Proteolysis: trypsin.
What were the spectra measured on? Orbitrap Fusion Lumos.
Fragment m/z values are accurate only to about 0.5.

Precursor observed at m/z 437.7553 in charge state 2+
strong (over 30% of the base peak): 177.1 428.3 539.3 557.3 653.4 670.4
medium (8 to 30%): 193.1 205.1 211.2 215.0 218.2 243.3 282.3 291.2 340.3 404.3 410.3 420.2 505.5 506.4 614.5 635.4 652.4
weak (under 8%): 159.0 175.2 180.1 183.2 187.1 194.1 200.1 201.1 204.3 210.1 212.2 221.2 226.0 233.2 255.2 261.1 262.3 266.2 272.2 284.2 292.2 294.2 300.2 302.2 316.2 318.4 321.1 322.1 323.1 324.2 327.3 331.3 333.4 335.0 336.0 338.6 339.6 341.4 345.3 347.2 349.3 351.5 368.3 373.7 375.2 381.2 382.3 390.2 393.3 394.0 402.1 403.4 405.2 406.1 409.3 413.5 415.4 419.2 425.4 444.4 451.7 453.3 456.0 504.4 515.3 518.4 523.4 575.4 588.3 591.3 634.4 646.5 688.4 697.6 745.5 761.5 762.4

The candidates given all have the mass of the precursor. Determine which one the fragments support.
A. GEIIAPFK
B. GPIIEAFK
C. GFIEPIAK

C
A count of matched b and y ions gives 7 for A, 3 for B and 10 for C.

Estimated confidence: confident, 99%
Peak labels: [(177.1, "a2"), (187.1, "b2-H2O"), (205.1, "b2"), (215.0, "y4++"), (218.2, "y2"), (300.2, "b3-H2O"), (331.3, "y3"), (410.3, "y4-H2O"), (428.3, "y4"), (557.3, "y5"), (652.4, "y6-H2O"), (653.4, "y6-NH3"), (670.4, "y6")]